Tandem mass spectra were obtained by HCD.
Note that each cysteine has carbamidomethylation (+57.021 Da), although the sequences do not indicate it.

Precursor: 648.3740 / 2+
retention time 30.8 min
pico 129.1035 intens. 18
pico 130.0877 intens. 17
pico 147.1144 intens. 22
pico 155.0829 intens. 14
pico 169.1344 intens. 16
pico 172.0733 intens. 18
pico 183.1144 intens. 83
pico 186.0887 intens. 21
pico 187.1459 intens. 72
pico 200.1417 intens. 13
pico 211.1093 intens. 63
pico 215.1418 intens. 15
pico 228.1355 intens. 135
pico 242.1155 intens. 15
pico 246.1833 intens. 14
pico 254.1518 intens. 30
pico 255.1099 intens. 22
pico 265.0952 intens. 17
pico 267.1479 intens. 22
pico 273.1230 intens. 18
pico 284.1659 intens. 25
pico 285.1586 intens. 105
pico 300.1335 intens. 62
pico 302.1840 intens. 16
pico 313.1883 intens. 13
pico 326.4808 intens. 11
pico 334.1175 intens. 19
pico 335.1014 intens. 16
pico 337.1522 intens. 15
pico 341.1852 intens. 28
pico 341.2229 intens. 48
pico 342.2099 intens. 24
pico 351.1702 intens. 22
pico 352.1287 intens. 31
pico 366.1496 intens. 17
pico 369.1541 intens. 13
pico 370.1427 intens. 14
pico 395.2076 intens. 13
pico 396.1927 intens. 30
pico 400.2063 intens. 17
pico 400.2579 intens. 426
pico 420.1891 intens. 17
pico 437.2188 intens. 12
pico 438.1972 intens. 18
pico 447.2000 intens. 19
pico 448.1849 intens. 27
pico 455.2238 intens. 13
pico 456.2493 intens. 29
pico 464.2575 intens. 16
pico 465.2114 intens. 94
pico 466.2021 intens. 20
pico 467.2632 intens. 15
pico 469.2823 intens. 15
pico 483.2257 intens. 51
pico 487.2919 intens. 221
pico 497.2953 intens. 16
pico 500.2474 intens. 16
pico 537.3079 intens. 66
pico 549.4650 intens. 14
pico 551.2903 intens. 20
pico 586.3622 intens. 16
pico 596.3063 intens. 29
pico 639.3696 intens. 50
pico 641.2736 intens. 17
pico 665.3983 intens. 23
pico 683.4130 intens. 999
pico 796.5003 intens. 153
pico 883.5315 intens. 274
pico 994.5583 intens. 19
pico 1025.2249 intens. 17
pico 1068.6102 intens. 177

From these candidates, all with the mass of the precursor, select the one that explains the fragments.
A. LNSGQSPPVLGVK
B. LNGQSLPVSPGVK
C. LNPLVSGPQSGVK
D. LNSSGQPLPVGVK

B, that is, LNGQSLPVSPGVK.

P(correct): 99%
Matched peaks: 129.1035: y1-H2O; 130.0877: y1-NH3; 147.1144: y1; 155.0829: int(PG); 172.0733: int(NG); 186.0887: int(GQ); 200.1417: a2; 211.1093: b2-NH3; 228.1355: b2; 242.1155: int(SPG); 246.1833: y2; 254.1518: int(PGV); 255.1099: int(GQS-H2O); 267.1479: b3-H2O; 273.1230: int(GQS); 285.1586: b3; 300.1335: int(NGQ); 341.1852: int(VSPG); 342.2099: y7++; 395.2076: b4-H2O; 396.1927: b4-NH3; 400.2579: y4; 469.2823: y5-H2O; 483.2257: b5-NH3; 487.2919: y5; 497.2953: y10-H2O++; 500.2474: b5; 537.3079: int(PVSPGV); 586.3622: y6; 596.3063: b6-NH3; 639.3696: precursor-H2O++; 665.3983: y7-H2O; 683.4130: y7; 796.5003: y8; 883.5315: y9; 994.5583: y10-NH3; 1068.6102: y11